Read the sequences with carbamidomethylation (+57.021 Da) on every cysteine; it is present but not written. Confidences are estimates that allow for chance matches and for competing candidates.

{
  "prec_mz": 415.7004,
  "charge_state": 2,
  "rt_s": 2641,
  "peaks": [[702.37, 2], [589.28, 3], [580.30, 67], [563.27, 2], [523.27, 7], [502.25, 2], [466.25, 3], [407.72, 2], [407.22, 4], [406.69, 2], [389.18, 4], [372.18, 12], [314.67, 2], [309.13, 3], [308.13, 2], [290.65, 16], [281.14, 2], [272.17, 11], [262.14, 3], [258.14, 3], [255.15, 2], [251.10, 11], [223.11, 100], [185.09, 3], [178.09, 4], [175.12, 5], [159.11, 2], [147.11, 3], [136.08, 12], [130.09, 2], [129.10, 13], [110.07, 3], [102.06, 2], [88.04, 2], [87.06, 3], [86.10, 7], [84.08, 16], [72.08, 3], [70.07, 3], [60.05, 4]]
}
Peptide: SYGGGHPR (almost certain)
Modified residues: none | Formula: C35H51N13O11 | Calculated mass: 829.3831 Da | Error: +3.8 ppm | Intensity explained: 77% | Backbone bonds with an ion: 6 of 7 | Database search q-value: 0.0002 | Protein: ATP-dependent RNA helicase DBP2 (DBP2, P24783) | Neutral mass: 829.386 Da | Order not fixed by the main ion series: G5-H6
Marked peaks:
ion	m/z
y1	175.12
y2	272.17
y4	466.25
y5	523.27
y5++	262.14
y6	580.30
y6++	290.65
y7++	372.18
b2	251.10
b3	308.13
y2-NH3	255.15
y6-NH3	563.27
a1	60.05
a2	223.11
parent-H2O++	406.69
int GGGH	309.13
Imm-P	70.07
Imm-H	110.07
Imm-Y	136.08

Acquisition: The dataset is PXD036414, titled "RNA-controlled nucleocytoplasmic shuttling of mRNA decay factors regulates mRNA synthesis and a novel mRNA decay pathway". Derived from Saccharomyces cerevisiae. Experimental condition: treatment: anti-FLAG pull-down (bait Xrn1-FLAG); extract: SDS-PAGE in-gel tryptic digest. The protease here was trypsin. These are HCD spectra acquired on Q Exactive.